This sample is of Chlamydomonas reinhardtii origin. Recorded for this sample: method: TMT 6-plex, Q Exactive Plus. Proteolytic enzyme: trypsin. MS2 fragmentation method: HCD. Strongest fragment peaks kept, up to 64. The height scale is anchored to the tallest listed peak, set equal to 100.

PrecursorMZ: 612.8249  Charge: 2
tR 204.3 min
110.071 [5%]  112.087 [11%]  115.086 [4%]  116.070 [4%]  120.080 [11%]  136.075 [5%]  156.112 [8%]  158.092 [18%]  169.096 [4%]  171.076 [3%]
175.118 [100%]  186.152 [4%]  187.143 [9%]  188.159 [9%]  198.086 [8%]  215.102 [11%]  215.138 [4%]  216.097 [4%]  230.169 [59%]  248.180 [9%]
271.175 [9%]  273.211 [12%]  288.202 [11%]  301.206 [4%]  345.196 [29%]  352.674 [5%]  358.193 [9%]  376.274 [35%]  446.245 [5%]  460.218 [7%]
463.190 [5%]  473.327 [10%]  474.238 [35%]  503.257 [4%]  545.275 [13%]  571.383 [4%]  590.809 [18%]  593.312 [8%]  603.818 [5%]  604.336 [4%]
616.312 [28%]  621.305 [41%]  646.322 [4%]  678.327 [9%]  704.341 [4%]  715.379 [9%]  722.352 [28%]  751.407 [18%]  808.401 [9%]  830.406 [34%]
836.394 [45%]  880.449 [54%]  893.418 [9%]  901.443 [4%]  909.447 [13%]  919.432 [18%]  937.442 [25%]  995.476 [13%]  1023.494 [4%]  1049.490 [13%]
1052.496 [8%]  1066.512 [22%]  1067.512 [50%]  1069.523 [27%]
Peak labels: y1 (175.118); y2 (288.202); y5 (604.336); y6 (751.407); y7 (880.449); b1 (345.196); b2 (474.238); b3 (621.305); b4 (722.352); b5 (836.394); b6 (937.442); y1-NH3 (158.092); y2-NH3 (271.175); b4-H2O (704.341); b6-H2O (919.432); a2 (446.245); a3 (593.312); a5 (808.401); a6 (909.447); precursor-H2O(2+) (603.818); int. TI-CO (187.143); int. TN-H2O (198.086); int. TI (215.138); int. TN (216.097); immonium R-NH3 (112.087); immonium F (120.080); intact tag (230.169)
Leading candidate: [+229.1629]-DEFTNTIR 0.99
Modified residues: a TMT 6/10/11-plex tag on the N-terminus | Explained intensity: 58% | Bond coverage: 7 of 7 | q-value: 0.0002 | Source protein: Uncharacterized protein (CHLRE_10g424250v5, A8ICC1) | Location: 106-113 | Observed mass: 1223.635 Da | Order not shown by the fragments: none